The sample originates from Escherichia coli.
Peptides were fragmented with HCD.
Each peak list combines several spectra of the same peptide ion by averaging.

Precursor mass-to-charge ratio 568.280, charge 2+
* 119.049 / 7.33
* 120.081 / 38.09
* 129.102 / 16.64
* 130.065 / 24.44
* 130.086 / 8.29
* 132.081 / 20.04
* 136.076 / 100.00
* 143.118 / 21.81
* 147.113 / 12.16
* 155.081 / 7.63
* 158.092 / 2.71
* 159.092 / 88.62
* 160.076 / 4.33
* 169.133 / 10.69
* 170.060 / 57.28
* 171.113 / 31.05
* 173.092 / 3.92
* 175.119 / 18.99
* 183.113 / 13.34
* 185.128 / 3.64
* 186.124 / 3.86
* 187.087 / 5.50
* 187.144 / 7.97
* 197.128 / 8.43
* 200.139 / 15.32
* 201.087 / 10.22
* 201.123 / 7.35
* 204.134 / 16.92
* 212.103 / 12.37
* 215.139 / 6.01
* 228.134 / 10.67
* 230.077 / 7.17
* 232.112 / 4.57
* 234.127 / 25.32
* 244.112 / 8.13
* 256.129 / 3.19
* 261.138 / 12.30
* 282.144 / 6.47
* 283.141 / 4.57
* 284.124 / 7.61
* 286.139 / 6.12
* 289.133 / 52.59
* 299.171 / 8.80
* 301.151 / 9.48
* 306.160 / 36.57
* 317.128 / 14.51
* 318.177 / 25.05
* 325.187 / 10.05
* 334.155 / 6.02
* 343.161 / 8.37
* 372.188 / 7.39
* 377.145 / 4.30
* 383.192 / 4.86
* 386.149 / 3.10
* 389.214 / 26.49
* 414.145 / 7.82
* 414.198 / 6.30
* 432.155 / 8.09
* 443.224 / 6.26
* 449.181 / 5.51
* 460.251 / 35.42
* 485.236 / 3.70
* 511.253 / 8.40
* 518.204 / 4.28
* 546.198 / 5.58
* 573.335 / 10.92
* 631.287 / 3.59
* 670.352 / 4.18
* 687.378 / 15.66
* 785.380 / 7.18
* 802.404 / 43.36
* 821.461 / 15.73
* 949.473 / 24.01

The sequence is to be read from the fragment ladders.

Precursor m/z 568.280, charge 2+, neutral mass 1134.545 Da.

Here is the y series, read from the C-terminus and starting from water plus a proton (19.018):
y1 147.113: +128.095 = K
y2 204.134: +57.021 = G
y3 318.177: +114.043 = N
y4 389.214: +71.037 = A
y5 460.251: +71.037 = A
y6 573.335: +113.084 = L/I
y7 687.378: +114.043 = N
y8 802.404: +115.026 = D
y9 949.473: +147.069 = F
End of the y ladder to MH+: 186.08 = W

The b-ion series, read from the N-terminus, with a start of 1.007 (one proton):
b2 334.155: +333.148 = possibly F + W
b3 449.181: +115.026 = D

The peptide WFDNLAANGK is the match, with a theoretical mass of 1134.546 Da. These steps cannot tell L from I.

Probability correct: 99%
Ion assignments:
m/z 120.08: imm F
m/z 129.10: y1-H2O
m/z 130.09: y1-NH3
m/z 147.11: y1
m/z 159.09: imm W
m/z 186.12: y2-H2O
m/z 204.13: y2
m/z 299.17: int(NLA)
m/z 301.15: y3-NH3
m/z 306.16: a2
m/z 318.18: y3
m/z 334.16: b2
m/z 343.16: int(DNL)
m/z 372.19: y4-NH3
m/z 377.15: int(FDN)
m/z 389.21: y4
m/z 414.20: int(DNLA)
m/z 443.22: y5-NH3
m/z 449.18: b3
m/z 460.25: y5
m/z 546.20: b4-NH3
m/z 573.34: y6
m/z 670.35: y7-NH3
m/z 687.38: y7
m/z 785.38: y8-NH3
m/z 802.40: y8
m/z 949.47: y9